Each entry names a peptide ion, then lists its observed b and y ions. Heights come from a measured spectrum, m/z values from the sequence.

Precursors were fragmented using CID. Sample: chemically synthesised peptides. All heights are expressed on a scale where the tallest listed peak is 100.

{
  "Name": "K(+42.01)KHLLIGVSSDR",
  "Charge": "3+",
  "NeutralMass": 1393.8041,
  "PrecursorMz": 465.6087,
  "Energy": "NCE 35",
  "peaks": [[388.263, 100, "b6^2+"], [620.300, 86, "y6"], [331.721, 61, "b5^2+"], [416.774, 40, "b7^2+"], [662.435, 34, "b5"], [733.384, 31, "y7"], [367.196, 27, "y7^2+"], [509.824, 20, "b9^2+"], [563.278, 18, "y5"], [549.351, 16, "b4"], [377.178, 12, "y3"], [175.119, 8, "y1"], [436.267, 7, "b3"], [610.854, 6, "b11^2+"], [275.179, 5, "b4^2+"], [775.519, 5, "b6"], [423.738, 4, "y8^2+"], [290.146, 3, "y2"], [832.540, 3, "b7"], [282.143, 2, "y5^2+"], [299.208, 1, "b2"], [553.340, 1, "b10^2+"], [846.468, 1, "y8"]]
}

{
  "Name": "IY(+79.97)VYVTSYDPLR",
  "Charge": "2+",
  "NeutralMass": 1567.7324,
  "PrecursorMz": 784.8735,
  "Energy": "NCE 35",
  "peaks": [[851.426, 100, "y7"], [718.321, 47, "b5"], [619.253, 36, "b4"], [750.378, 35, "y6"], [1113.557, 34, "y9"], [950.494, 32, "y8"], [1212.626, 31, "y10"], [456.189, 28, "b3"], [357.121, 24, "b2"], [385.256, 22, "y3"], [663.346, 22, "y5"], [500.283, 13, "y4"], [1184.491, 12, "b9"], [906.401, 10, "b7"], [819.369, 9, "b6"], [728.331, 7, "y11^2+"], [1394.628, 7, "b11"], [606.817, 6, "y10^2+"], [1069.464, 5, "b8"], [375.693, 4, "y6^2+"], [557.282, 4, "y9^2+"], [426.217, 3, "y7^2+"], [1281.544, 2, "b10"], [1455.656, 2, "y11"], [288.203, 1, "y2"]]
}

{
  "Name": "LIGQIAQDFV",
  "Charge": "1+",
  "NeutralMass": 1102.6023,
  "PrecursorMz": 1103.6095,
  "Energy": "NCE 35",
  "peaks": [[986.531, 100, "b9"], [839.462, 48, "b8"], [877.441, 19, "y8"], [724.435, 18, "b7"], [579.277, 14, "y5"], [525.340, 11, "b5"], [596.377, 11, "b6"], [692.361, 10, "y6"], [508.240, 6, "y4"], [412.255, 4, "b4"], [990.525, 4, "y9"], [820.420, 2, "y7"]]
}

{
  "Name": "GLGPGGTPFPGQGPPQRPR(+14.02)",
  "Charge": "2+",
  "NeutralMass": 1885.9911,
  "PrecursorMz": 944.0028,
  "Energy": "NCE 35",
  "peaks": [[915.492, 100, "y18^2+"], [674.368, 96, "y12^2+"], [830.439, 72, "y16^2+"], [858.950, 70, "y17^2+"], [821.474, 66, "y7"], [1103.607, 41, "y10"], [764.453, 31, "y6"], [1716.893, 28, "y17"], [724.891, 27, "y13^2+"], [1601.818, 27, "b17"], [784.399, 26, "b9"], [1347.728, 26, "y12"], [753.402, 22, "y14^2+"], [849.939, 20, "b18^2+"], [552.307, 19, "y10^2+"], [540.278, 14, "b7"], [286.187, 12, "y2"], [637.330, 11, "b8"], [1698.871, 10, "b18"], [1123.553, 9, "b13"], [439.230, 8, "b6"], [881.452, 8, "b10"], [442.288, 7, "y3"], [667.400, 7, "y5"], [1066.532, 7, "b12"], [1006.554, 6, "y9"], [382.208, 5, "b5"], [625.841, 5, "y11^2+"], [781.913, 5, "y15^2+"], [949.533, 5, "y8"], [801.413, 4, "b17^2+"], [1505.797, 3, "y14"], [503.781, 2, "y9^2+"], [1250.675, 2, "y11"], [1445.717, 2, "b16"], [1220.606, 1, "b14"]]
}

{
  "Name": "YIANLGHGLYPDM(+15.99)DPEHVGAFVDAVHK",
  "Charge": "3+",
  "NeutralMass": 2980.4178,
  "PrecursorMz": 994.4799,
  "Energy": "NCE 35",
  "peaks": [[1349.634, 100, "b25^2+"], [943.500, 78, "y9"], [940.436, 70, "y17^2+"], [1264.581, 67, "b23^2+"], [1107.020, 63, "y20^2+"], [703.365, 62, "y13^2+"], [1102.568, 60, "b10"], [1576.710, 59, "b14"], [834.396, 51, "y15^2+"], [1314.648, 46, "b12"], [1042.568, 38, "y10"], [939.505, 36, "b9"], [970.436, 33, "b17^2+"], [1175.550, 33, "y21^2+"], [1317.624, 25, "y24^2+"], [1300.100, 24, "b24^2+"], [1405.722, 24, "y13"], [769.399, 22, "b7"], [1019.970, 21, "b18^2+"], [1204.060, 21, "y22^2+"], [826.421, 19, "b8"], [1260.602, 19, "y23^2+"], [454.277, 17, "y4"], [901.906, 17, "b16^2+"], [1083.999, 17, "b20^2+"], [1021.967, 16, "y18^2+"], [590.317, 14, "y11^2+"], [886.478, 14, "y8"], [1157.533, 14, "b21^2+"], [815.441, 13, "y7"], [837.385, 13, "b15^2+"], [1179.627, 11, "y11"], [891.909, 10, "y16^2+"], [1078.510, 10, "y19^2+"], [569.304, 8, "y5"], [657.828, 8, "b12^2+"], [668.373, 8, "y6"], [760.878, 8, "y14^2+"], [1048.481, 8, "b19^2+"], [1207.068, 8, "b22^2+"], [1418.163, 8, "b26^2+"], [575.319, 6, "b5"], [1199.621, 6, "b11"], [1353.142, 6, "y25^2+"], [385.203, 5, "b7^2+"], [654.838, 5, "y12^2+"], [1308.670, 5, "y12"], [1520.749, 5, "y14"], [408.224, 3, "y7^2+"], [462.235, 3, "b4"], [470.256, 3, "b9^2+"], [600.314, 3, "b11^2+"], [731.345, 3, "b13^2+"], [788.859, 3, "b14^2+"], [1409.684, 3, "y26^2+"], [1461.683, 3, "b13"], [1802.805, 3, "b16"], [284.172, 2, "y2"], [334.690, 2, "y6^2+"], [348.192, 2, "b3"], [472.253, 2, "y9^2+"]]
}

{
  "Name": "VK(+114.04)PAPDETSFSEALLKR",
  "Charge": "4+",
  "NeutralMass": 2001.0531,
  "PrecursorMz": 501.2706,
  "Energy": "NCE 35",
  "peaks": [[554.290, 100, "y15^3+"], [525.801, 88, "y9^2+"], [482.285, 71, "y8^2+"], [576.325, 68, "y10^2+"], [342.214, 41, "b2"], [698.359, 37, "y12^2+"], [510.303, 36, "b4"], [426.217, 34, "b7^2+"], [476.740, 28, "b8^2+"], [640.846, 23, "y11^2+"], [361.695, 13, "b6^2+"], [384.552, 13, "y10^3+"], [304.182, 11, "b5^2+"], [520.256, 9, "b9^2+"], [300.713, 8, "y5^2+"], [408.751, 8, "y7^2+"], [416.298, 8, "y3"], [439.266, 7, "b3"], [427.566, 6, "y11^3+"], [722.383, 6, "b6"], [746.886, 6, "y13^2+"], [637.307, 4, "b11^2+"], [851.426, 4, "b7"], [255.655, 3, "b4^2+"], [350.870, 3, "y9^3+"], [593.791, 3, "b10^2+"], [635.002, 3, "y16^3+"], [729.462, 3, "y6"], [365.235, 2, "y6^2+"], [465.909, 2, "y12^3+"], [529.382, 2, "y4"], [600.419, 2, "y5"], [175.119, 1, "y1"], [243.825, 1, "y6^3+"], [303.214, 1, "y2"], [609.988, 1, "b16^3+"], [701.828, 1, "b12^2+"]]
}

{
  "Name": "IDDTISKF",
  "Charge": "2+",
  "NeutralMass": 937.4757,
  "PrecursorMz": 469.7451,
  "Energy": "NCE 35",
  "peaks": [[710.372, 100, "y6"], [773.404, 52, "b7"], [381.213, 49, "y3"], [229.118, 43, "b2"], [825.399, 39, "y7"], [166.086, 30, "y1"], [494.297, 30, "y4"], [558.277, 27, "b5"], [445.193, 23, "b4"], [595.345, 23, "y5"], [344.145, 17, "b3"], [294.181, 12, "y2"], [387.206, 12, "b7^2+"], [645.309, 10, "b6"], [355.690, 1, "y6^2+"]]
}

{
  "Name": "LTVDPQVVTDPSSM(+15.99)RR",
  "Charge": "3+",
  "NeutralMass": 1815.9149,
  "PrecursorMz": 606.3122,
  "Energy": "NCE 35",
  "peaks": [[801.899, 100, "y14^2+"], [694.851, 42, "y12^2+"], [752.365, 28, "y13^2+"], [852.483, 13, "b8"], [375.190, 10, "y6^2+"], [215.139, 5, "b2"], [429.234, 5, "b4"], [753.414, 4, "b7"], [532.761, 2, "y9^2+"], [582.296, 2, "y10^2+"], [749.372, 2, "y6"], [1068.557, 1, "b10"]]
}

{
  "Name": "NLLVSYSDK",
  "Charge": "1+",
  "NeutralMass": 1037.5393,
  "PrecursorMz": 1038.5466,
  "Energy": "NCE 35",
  "peaks": [[599.267, 100, "y5"], [698.336, 49, "y6"], [811.420, 37, "y7"], [512.235, 21, "y4"], [341.218, 18, "b3"], [892.441, 13, "b8"], [440.287, 12, "b4"], [690.382, 10, "b6"], [349.172, 9, "y3"], [924.504, 8, "y8"], [527.319, 7, "b5"], [777.414, 6, "b7"]]
}

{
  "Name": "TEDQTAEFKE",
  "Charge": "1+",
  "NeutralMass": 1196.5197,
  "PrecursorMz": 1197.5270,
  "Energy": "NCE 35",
  "peaks": [[967.437, 100, "y8"], [922.379, 79, "b8"], [852.410, 74, "y7"], [775.310, 48, "b7"], [623.304, 33, "y5"], [724.351, 30, "y6"], [1050.474, 23, "b9"], [552.266, 22, "y4"], [423.224, 16, "y3"], [646.268, 12, "b6"], [575.231, 11, "b5"], [474.183, 9, "b4"], [346.124, 4, "b3"], [1096.479, 4, "y9"]]
}

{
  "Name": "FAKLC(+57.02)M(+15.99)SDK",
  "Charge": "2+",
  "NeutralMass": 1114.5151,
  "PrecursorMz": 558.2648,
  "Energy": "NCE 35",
  "peaks": [[449.212, 100, "y7^2+"], [769.322, 68, "y6"], [656.238, 47, "y5"], [485.212, 37, "b8^2+"], [460.292, 28, "b4"], [897.417, 24, "y7"], [969.417, 24, "b8"], [347.208, 8, "b3"], [496.207, 7, "y4"], [620.323, 6, "b5"], [968.454, 6, "y8"], [219.113, 5, "b2"], [349.172, 4, "y3"], [767.358, 4, "b6"], [854.390, 4, "b7"], [262.140, 3, "y2"], [484.731, 2, "y8^2+"], [427.699, 1, "b7^2+"]]
}

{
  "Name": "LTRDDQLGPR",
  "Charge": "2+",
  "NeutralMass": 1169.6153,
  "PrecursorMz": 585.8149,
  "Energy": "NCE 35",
  "peaks": [[570.336, 100, "y5"], [601.294, 97, "b5"], [685.363, 29, "y6"], [800.390, 24, "y7"], [486.267, 21, "b4"], [842.437, 20, "b7"], [899.458, 20, "b8"], [529.273, 15, "y9^2+"], [329.193, 13, "y3"], [442.277, 9, "y4"], [729.353, 9, "b6"], [478.749, 7, "y8^2+"], [371.240, 6, "b3"], [996.511, 5, "b9"], [272.172, 4, "y2"], [215.139, 3, "b2"], [175.119, 2, "y1"], [498.759, 2, "b9^2+"]]
}

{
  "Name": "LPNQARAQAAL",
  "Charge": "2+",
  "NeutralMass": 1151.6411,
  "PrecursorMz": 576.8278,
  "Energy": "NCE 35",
  "peaks": [[511.281, 100, "b10^2+"], [520.286, 95, "y10^2+"], [475.762, 41, "b9^2+"], [440.243, 18, "b8^2+"], [700.410, 17, "y7"], [942.512, 15, "y9"], [879.480, 12, "b8"], [950.517, 11, "b9"], [629.373, 10, "y6"], [751.421, 10, "b7"], [680.384, 9, "b6"], [453.246, 8, "b4"], [828.469, 7, "y8"], [340.696, 6, "b6^2+"], [524.283, 5, "b5"], [211.144, 4, "b2"], [274.176, 4, "y3"], [350.709, 4, "y7^2+"], [471.759, 4, "y9^2+"], [203.139, 3, "y2"], [402.235, 3, "y4"], [473.272, 3, "y5"], [1021.554, 3, "b10"], [325.187, 2, "b3"], [1039.564, 2, "y10"]]
}